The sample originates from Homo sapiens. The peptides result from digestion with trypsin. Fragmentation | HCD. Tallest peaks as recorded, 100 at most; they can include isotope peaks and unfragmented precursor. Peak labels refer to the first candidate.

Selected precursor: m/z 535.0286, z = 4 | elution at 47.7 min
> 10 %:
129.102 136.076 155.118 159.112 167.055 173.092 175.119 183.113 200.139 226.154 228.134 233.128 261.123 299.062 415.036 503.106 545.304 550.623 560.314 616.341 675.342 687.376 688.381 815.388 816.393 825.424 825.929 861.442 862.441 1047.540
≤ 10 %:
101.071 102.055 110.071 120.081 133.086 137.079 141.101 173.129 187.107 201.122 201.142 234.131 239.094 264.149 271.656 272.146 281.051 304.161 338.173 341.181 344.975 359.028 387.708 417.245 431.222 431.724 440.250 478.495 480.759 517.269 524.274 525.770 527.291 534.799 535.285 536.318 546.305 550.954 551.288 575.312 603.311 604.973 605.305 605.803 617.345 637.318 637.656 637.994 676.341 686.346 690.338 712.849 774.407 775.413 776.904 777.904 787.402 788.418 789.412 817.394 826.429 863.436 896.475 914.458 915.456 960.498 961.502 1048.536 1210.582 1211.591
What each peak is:
  175.12 y1
  304.16 y2
  560.31 y4
  675.34 y5
  338.17 y5^2
  774.41 y6
  387.71 y6^2
  861.44 y7
  431.22 y7^2
  960.50 y8
  480.76 y8^2
  1047.54 y9
  524.27 y9^2
  605.80 y10^2
  712.85 y12^2
  776.90 y13^2
  825.42 y14^2
  550.62 y14^3
  604.97 y15^3
  637.32 y16^3
  228.13 b2
  271.66 y4-H2O^2
  272.15 y4-NH3^2
  200.14 a2
  159.11 int SV-CO
  187.11 int SV
  226.15 int PK
  233.13 int PY-CO
  261.12 int PY
  341.18 int PKD
  440.25 int PKDV
  603.31 int PKDVY
  101.07 immonium Q
  102.06 immonium E
  136.08 immonium Y
  137.08 immonium Y isotope
  201.14 a2 isotope
  234.13 int PY-CO isotope
  431.72 y7^2 isotope
  550.95 y14^3 isotope
  551.29 y14^3 2nd isotope
  605.31 y15^3 isotope
  637.66 y16^3 isotope
  637.99 y16^3 2nd isotope
  676.34 y5 isotope
  775.41 y6 isotope
  825.93 y14^2 isotope
  826.43 y14^2 2nd isotope
  862.44 y7 isotope
  961.50 y8 isotope
  1048.54 y9 isotope
Peptide call: NLPYPKDVYSVSVDQKER
Assignment confidence: 99%
Elemental formula: C95H149N25O31
Monoisotopic mass: 2136.0851 Da
Precursor error: +0.1 ppm
Protein: Protein DPCD (DPCD, Q9BVM2)
Protein's organism: Homo sapiens
Measured neutral mass: 2136.085 Da
Stretches of unproven order: N1-L2, D7-V8, Q15-K16